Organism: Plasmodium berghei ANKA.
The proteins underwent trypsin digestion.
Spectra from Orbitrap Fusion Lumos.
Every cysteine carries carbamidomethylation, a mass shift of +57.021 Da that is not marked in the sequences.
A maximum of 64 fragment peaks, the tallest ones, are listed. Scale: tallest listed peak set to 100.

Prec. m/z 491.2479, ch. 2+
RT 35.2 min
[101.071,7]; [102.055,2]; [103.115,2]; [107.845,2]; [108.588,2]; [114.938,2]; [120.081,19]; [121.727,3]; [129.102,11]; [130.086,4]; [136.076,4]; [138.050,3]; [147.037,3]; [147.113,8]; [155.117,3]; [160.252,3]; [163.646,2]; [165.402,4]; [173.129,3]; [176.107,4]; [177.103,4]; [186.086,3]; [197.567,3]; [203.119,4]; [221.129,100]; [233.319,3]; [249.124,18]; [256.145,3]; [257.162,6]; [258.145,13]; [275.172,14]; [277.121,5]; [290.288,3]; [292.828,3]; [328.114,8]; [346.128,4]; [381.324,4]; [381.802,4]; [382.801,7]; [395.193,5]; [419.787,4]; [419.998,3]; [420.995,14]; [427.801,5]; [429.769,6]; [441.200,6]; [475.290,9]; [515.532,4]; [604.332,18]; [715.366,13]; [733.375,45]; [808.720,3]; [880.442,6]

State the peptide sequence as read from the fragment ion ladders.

With m/z 491.2479 and charge 2+, the precursor has a neutral mass of 980.481 Da.

Reading from the C-terminal end, the y series starts at water plus a proton (19.018):
y1 147.113: +128.095 = K
y2 275.172: +128.059 = Q
y4 475.290: +200.118 = a gap (could be L/I + S, or T + V, in either order)
y5 604.332: +129.042 = E
y6 733.375: +129.043 = E
y7 880.442: +147.067 = F
MH+ - last y ion: 101.05 = T

Combined: TFEE[gap 200.118]QK. These steps give only the mass of each gap.

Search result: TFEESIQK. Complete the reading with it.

200.118: SI, 200.116 by calculation
Total: 980.481 Da calculated, 980.481 Da from the precursor.

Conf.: 0.99
Matched peaks: 221.129 a(2), 733.375 y(6), 120.081 imm. F, 604.332 y(5), 249.124 b(2), 275.172 y(2), 715.366 y(6)-H2O, 258.145 y(2)-NH3, 129.102 y(1)-H2O, 475.290 y(4), 147.113 y(1), 328.114 int(EES-H2O), 101.071 imm. Q, 257.162 y(2)-H2O, 880.442 y(7), 277.121 int(FE), 130.086 y(1)-NH3, 346.128 int(EES), 102.055 imm. E